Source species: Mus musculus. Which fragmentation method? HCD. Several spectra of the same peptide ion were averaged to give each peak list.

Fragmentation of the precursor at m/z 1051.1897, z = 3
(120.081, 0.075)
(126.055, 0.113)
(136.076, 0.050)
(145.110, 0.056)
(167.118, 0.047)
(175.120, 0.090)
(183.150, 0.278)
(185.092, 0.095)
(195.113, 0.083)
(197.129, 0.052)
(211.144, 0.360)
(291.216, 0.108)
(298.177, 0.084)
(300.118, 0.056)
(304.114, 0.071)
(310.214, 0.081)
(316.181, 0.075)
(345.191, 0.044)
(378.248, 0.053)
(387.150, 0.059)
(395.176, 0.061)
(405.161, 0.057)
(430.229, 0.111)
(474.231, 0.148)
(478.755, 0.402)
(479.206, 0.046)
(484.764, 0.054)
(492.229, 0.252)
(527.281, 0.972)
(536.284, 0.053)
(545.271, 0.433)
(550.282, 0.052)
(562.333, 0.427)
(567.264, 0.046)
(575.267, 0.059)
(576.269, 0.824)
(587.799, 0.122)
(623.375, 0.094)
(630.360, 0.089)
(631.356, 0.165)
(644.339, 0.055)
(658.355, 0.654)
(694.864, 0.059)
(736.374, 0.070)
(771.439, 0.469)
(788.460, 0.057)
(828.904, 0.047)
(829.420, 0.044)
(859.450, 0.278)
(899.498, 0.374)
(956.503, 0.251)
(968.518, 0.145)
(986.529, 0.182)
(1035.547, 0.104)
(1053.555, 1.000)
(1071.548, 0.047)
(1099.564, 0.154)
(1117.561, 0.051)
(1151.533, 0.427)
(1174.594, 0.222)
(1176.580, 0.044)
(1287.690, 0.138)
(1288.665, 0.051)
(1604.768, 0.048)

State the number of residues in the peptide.
Peptide length = 27 residues.

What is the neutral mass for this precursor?
In daltons, 3150.547, from (m/z − 1.00728) × 3.

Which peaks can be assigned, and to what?
y1 +K(itraq4): 291.216
y2 +S: 378.248
y4 +PS: 562.333
y9: 1151.533
y9 2+: 576.269
b2 +(itraq4)-EA: 345.191
b3 +E: 474.231
b4 +A: 545.271
b5 +L: 658.355
b6 +L: 771.439
b7 +Q: 899.498
b8 +S: 986.529
b9 +M: 1117.561
b10 +G: 1174.594
y5-H3PO4: 631.356
y5-H3PO4 2+: 316.181
y7-H3PO4: 859.450
y7-H3PO4 2+: 430.229
y8-H3PO4: 956.503
y8-H3PO4 2+: 478.755
y9-H3PO4: 1053.555
y9-H3PO4 2+: 527.281
y9-H2O 2+: 567.264
b8-H2O: 968.518
b9-H2O: 1099.564
a5: 630.360
int. PP-CO: 167.118
int. PI-CO: 183.150
int. SP: 185.092
int. PP: 195.113
int. VP: 197.129
int. PI: 211.144
int. SPI: 298.177
int. DSP: 300.118
int. TDS: 304.114
int. PIV: 310.214
int. TTDS: 405.161
cleaved tag: 145.110

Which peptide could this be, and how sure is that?
(itraq4)-EAEALLQSMGLTTDSPIVPPPMS(ph)PSSK(itraq4)
Probability: 0.99